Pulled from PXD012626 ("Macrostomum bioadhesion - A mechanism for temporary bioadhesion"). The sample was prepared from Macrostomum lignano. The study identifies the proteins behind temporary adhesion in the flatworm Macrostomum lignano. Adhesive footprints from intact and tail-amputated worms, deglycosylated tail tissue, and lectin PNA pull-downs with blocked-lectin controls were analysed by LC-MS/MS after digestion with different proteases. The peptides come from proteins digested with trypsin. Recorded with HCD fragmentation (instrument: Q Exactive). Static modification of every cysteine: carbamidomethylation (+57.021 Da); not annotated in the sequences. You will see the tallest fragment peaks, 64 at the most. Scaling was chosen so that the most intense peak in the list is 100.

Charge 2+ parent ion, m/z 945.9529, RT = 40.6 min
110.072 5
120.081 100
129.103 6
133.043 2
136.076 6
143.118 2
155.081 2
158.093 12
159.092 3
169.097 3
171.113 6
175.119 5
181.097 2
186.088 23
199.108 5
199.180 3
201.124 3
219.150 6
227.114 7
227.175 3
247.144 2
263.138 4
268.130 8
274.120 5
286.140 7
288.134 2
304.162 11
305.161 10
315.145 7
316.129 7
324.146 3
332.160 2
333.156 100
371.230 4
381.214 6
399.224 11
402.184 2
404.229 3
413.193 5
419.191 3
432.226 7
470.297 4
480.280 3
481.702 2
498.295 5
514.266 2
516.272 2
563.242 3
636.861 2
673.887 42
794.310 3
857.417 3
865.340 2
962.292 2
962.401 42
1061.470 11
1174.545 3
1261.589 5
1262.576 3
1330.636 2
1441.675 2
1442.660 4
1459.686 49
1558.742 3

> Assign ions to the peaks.
304.162 = y2, 419.191 = y3, 563.242 = y5, 794.310 = y7, 865.340 = y8, 962.401 = y9, 481.702 = y9 2+, 1061.470 = y10, 1174.545 = y11, 1261.589 = y12, 1459.686 = y14, 1558.742 = y15, 186.088 = b2, 333.156 = b3, 432.226 = b4, 1441.675 = y14-H2O, 1442.660 = y14-NH3, 315.145 = b3-H2O, 316.129 = b3-NH3, 158.093 = a2, 305.161 = a3, 404.229 = a4, 169.097 = internal PA, 171.113 = internal PT-CO, 181.097 = internal PT-H2O, 199.108 = internal PT, 201.124 = internal SI, 219.150 = internal FV-CO, 247.144 = internal FV, 268.130 = internal PTS-H2O, 286.140 = internal PTS, 399.224 = internal PTSI, 498.295 = internal PTSIV, 120.081 = Imm-F, 133.043 = Imm-C(cam)

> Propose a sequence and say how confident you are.
NAFVPTSIVPAACSGDRE (almost certain)